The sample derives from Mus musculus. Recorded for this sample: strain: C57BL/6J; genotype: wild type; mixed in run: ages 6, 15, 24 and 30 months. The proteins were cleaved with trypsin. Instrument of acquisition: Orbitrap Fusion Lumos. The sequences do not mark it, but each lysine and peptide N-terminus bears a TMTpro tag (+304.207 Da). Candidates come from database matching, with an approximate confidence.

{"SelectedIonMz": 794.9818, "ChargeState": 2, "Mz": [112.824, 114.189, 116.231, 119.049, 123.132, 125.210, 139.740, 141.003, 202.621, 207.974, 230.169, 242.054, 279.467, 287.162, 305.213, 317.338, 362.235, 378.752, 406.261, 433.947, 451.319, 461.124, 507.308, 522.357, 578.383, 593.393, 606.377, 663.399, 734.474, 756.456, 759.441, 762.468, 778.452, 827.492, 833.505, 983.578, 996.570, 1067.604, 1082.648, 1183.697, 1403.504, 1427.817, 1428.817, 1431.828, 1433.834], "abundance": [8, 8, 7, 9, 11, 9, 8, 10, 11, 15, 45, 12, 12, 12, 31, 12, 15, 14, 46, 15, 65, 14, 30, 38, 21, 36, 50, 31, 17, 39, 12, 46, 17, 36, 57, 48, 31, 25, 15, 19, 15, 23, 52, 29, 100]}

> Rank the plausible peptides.
TTVGVAYAAK, 0.99

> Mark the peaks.
451.319 → y1
833.505 → b6
606.377 → b3
983.578 → y7
762.468 → b5
406.261 → b1
756.456 → y4
522.357 → y2
593.393 → y3
827.492 → y5
305.213 → intact tag
996.570 → b7
663.399 → b4
507.308 → b2
1067.604 → b8
578.383 → a3
1183.697 → y9
734.474 → a5
1082.648 → y8

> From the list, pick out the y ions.
y1, y2, y3, y4, y5, y7, y8 and y9.

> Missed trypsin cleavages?
No missed sites.